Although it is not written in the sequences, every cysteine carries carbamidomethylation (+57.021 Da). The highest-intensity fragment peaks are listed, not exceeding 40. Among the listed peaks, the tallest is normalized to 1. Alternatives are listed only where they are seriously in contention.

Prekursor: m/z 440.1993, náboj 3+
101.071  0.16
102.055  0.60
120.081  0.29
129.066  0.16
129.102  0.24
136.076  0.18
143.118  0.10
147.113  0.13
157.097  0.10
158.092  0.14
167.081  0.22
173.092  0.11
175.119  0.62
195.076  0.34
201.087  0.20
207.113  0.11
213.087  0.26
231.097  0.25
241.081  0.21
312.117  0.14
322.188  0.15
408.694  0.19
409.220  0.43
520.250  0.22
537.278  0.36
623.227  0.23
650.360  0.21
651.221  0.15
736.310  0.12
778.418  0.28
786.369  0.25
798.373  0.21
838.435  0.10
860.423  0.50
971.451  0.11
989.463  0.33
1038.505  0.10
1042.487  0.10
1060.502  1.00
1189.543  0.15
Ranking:
- EEAESTLQSFR with a sodium ion in place of a proton (+21.982 Da) (unlocalised) (90%)
Source protein: Vimentin (Vim, P31000)
Location: 197-207
Species: Rattus norvegicus
Neutral mass: 1317.576 Da
Fragment matches:
101.071  0.16 <imm(Q)>
102.055  0.60 <a1>
120.081  0.29 <imm(F)>
129.066  0.16 <?>
129.102  0.24 <?>
136.076  0.18 <?>
143.118  0.10 <?>
147.113  0.13 <?>
157.097  0.10 <?>
158.092  0.14 <y1-NH3>
167.081  0.22 <?>
173.092  0.11 <EA-CO internal>
175.119  0.62 <y1>
195.076  0.34 <?>
201.087  0.20 <EA internal>
207.113  0.11 <?>
213.087  0.26 <?>
231.097  0.25 <a2>
241.081  0.21 <b2-H2O>
312.117  0.14 <b3-H2O>
322.188  0.15 <y2>
408.694  0.19 <?>
409.220  0.43 <y3>
520.250  0.22 <y4-NH3>
537.278  0.36 <y4>
623.227  0.23 <?>
650.360  0.21 <y5>
651.221  0.15 <b6-H2O>
736.310  0.12 <?>
778.418  0.28 <?>
786.369  0.25 <?>
798.373  0.21 <?>
838.435  0.10 <y7>
860.423  0.50 <?>
971.451  0.11 <y8-H2O>
989.463  0.33 <y8>
1038.505  0.10 <?>
1042.487  0.10 <y9-H2O>
1060.502  1.00 <y9>
1189.543  0.15 <y10>

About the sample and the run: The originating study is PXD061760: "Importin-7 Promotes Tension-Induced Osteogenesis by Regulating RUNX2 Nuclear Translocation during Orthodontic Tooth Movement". Species: Rattus norvegicus. Digestion was done with trypsin. Mass spectrometer used: Q Exactive. Fragment peaks have been charge-reduced to 1+ wherever their charge could be determined.